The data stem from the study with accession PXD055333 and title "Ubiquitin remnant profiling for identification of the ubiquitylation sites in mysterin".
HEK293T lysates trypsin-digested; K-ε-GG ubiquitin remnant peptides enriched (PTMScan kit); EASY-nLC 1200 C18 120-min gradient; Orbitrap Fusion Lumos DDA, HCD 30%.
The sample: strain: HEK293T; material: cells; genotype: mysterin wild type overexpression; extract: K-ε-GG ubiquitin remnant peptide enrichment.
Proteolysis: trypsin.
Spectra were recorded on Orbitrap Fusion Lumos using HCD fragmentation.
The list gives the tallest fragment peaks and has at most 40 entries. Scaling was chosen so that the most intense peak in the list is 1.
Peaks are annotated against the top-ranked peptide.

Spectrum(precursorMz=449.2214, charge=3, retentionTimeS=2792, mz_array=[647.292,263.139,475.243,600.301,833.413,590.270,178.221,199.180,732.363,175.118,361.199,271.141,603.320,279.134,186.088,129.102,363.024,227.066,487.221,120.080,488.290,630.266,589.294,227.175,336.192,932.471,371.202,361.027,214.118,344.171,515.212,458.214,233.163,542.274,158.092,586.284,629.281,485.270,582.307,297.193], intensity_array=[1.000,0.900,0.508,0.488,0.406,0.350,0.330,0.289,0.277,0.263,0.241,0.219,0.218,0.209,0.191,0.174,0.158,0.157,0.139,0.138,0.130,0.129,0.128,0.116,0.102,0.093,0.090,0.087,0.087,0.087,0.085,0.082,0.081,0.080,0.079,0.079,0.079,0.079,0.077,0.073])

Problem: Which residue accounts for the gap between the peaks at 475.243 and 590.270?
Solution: The interval measures 115.027 and matches aspartate (D), residue mass 115.027.

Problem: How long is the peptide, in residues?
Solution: 10 amino acid residues.

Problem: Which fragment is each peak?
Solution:
158.09  y1-NH3
175.12  y1
344.17  y2-NH3
361.20  y2
458.21  y3-NH3
475.24  y3
485.27  b3
586.28  internal K[GG]EDV
590.27  y4
600.30  b4
629.28  y5-H2O
630.27  y5-NH3
647.29  y5

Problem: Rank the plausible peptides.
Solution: IK[GG]EDVGDNWR, probability 99%

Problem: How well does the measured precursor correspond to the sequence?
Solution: The deviation from the calculated m/z of 449.2214 is +0.1 ppm.